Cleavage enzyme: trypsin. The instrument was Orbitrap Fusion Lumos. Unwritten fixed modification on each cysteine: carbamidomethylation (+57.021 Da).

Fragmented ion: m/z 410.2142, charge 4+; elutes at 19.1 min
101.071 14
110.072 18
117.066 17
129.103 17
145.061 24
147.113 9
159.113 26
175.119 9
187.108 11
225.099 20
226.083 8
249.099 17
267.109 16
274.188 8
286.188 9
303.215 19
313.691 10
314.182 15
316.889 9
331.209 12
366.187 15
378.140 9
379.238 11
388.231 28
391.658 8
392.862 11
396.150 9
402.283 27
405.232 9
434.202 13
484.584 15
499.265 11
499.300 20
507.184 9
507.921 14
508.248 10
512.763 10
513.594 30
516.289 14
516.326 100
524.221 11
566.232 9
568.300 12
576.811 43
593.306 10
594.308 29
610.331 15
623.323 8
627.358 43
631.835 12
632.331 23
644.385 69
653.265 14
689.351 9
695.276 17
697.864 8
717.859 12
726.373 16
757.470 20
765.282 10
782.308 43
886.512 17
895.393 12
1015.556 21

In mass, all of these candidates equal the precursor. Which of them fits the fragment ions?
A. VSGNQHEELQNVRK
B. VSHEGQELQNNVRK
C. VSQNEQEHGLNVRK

Result: A, VSGNQHEELQNVRK. b and y ions matched in the spectrum: 15 for A, 8 for B and 8 for C.

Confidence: 0.99
Annotated peaks:
mz,ion
516.326,y4
644.385,y5
576.811,y9++
627.358,y5-NH3
513.594,y13+++
402.283,y3
159.113,a2
145.061,int. SG
632.331,y10-NH3++
1015.556,y8
757.470,y6
499.300,y4-NH3
303.215,y2
110.072,imm. H
249.099,int. HE-H2O
886.512,y7
129.103,y1-H2O
117.066,int. SG-CO
726.373,y12++
267.109,int. HE
314.182,y5-NH3++
484.584,y12+++
101.071,imm. Q
568.300,y9-NH3++
717.859,y12-NH3++
631.835,y10-H2O++
379.238,y6++
187.108,b2
378.140,int. HEE-H2O
147.113,y1
396.150,int. HEE
286.188,y2-NH3
689.351,y11-NH3++
697.864,y11++